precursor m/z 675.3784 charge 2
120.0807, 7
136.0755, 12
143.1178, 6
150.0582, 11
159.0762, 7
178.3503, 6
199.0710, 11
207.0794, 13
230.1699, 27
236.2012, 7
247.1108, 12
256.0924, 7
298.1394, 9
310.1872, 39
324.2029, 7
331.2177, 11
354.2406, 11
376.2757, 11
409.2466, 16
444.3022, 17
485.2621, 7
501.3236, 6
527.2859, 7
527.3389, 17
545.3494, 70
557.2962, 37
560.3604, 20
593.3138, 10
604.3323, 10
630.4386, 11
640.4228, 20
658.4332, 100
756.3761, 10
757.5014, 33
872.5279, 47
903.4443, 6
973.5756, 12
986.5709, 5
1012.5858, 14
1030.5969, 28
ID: [+229.1629]-TLTIVDTGIGM
Estimated probability: 50%
Other contenders: [+229.1629]-TLTLVDTGIGM, 50%
Leucine and isoleucine cannot be told apart here.
Observed mass: 1348.742 Da
Assignments (first sequence): {"150.06": "y1", "159.08": "int(TG)", "207.08": "y2", "230.17": "cleaved tag", "331.22": "b1", "444.30": "b2", "527.34": "b3-H2O", "545.35": "b3", "630.44": "a4", "640.42": "b4-H2O", "658.43": "b4", "757.50": "b5", "872.53": "b6", "973.58": "b7", "1012.59": "b8-H2O", "1030.60": "b8"}

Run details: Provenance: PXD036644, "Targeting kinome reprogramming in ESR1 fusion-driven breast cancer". Species in the dataset: Homo sapiens and Mus musculus. Experimental condition: material: patient-derived xenograft tumor; clinical group: ER-positive breast cancer; fraction: 04. The enzyme used for digestion was trypsin. Instrument and fragmentation method: LTQ Orbitrap, HCD.